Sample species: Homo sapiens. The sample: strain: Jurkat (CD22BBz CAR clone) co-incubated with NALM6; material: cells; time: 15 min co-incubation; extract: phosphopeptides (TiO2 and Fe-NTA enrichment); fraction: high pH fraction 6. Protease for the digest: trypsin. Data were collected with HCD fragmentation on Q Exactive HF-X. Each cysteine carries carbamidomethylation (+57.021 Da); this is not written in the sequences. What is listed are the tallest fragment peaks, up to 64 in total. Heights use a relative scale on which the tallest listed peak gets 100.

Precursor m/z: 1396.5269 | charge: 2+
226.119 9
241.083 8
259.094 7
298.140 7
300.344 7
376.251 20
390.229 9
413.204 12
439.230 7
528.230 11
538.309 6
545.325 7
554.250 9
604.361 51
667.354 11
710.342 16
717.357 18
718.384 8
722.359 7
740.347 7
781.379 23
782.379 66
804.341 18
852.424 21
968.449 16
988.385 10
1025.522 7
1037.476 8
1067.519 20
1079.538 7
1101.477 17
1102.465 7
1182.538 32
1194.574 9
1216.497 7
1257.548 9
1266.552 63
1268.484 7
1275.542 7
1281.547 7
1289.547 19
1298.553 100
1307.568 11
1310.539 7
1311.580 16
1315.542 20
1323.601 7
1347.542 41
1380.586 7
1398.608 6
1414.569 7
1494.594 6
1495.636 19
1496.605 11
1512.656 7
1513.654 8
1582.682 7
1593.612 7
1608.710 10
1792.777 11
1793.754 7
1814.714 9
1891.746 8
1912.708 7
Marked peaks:
mz,ion
413.204,y3 +M(+15.99)DK(+4.03)
528.230,y4 +D
804.341,y6 +FE
538.309,b4
667.354,b5 +E
782.379,b6 +D
968.449,b8 +GE
1067.519,b9 +V
1182.538,b10 +D
1311.580,b11 +E
1593.612,b13 +S(+79.97)D
740.347,y6-CH4SO
988.385,y8-H3PO4
1101.477,y9-H3PO4
1216.497,y10-H3PO4
1912.708,y16-H3PO4
1380.586,b12-H3PO4
1495.636,b13-H3PO4
1608.710,b14-H3PO4
1347.542,precursor-H3PO4^2
Putative IDs: {"R(+6.02)EFVEDGEVDES(+79.97)DIS(+79.97)DFEDM(+15.99)DK(+4.03)": "confident, 99%"}
Formula: C102[13C]6H158[2H]4N26O54P2S
Precursor error: +0.5 ppm
Cleavages seen: 11 of 21
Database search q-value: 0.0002